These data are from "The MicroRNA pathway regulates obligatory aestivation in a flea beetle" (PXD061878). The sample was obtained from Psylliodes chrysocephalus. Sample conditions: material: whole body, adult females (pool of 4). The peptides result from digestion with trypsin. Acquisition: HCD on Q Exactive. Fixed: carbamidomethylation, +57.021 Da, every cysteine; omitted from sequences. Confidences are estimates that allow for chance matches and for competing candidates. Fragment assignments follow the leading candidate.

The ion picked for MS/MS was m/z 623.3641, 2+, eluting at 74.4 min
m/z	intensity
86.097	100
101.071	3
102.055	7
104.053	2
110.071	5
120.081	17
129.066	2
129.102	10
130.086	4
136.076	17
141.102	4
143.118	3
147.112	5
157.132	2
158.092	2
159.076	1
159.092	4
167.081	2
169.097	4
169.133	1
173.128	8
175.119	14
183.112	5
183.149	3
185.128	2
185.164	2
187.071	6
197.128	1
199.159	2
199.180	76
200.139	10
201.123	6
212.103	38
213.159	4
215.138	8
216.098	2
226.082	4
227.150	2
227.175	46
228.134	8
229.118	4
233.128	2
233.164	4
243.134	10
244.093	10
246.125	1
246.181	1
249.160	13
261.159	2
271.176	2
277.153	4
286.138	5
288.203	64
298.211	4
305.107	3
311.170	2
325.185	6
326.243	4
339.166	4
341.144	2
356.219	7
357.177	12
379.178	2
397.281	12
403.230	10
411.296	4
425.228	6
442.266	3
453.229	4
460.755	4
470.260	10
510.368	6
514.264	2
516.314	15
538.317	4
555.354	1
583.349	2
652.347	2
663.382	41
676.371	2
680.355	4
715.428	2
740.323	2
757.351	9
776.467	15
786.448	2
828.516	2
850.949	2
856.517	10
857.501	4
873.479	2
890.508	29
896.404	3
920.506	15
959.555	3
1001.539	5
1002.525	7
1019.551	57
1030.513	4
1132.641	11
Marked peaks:
175.119	y1
288.203	y2
403.230	y3
516.314	y4
663.382	y5
776.467	y6
890.508	y7
1019.551	y8
1132.641	y9
227.175	b2
356.219	b3
470.260	b4
583.349	b5
158.092	y1-NH3
271.176	y2-NH3
873.479	y7-NH3
1001.539	y8-H2O
1002.525	y8-NH3
453.229	b4-NH3
199.180	a2
442.266	a4
200.139	int(NL-CO)
201.123	int(ID-CO)
215.138	int(LE-CO)
216.098	int(EN-CO)
226.082	int(EN-H2O)
228.134	int(NL)
229.118	int(ID)
233.164	int(LF-CO)
243.134	int(LE)
244.093	int(EN)
261.159	int(LF)
339.166	int(LEN-H2O)
357.177	int(LEN)
86.097	immonium L/I
102.055	immonium E
120.081	immonium F
Peptide: ILENLFIDLR
Assignment confidence: 99%
Calculated mass: 1244.7129 Da
Error: +0.6 ppm
Share of listed intensity explained: 68%
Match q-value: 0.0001
Source protein: Signal recognition particle subunit SRP68 (PSYICH_LOCUS7921, A0A9P0CZQ6)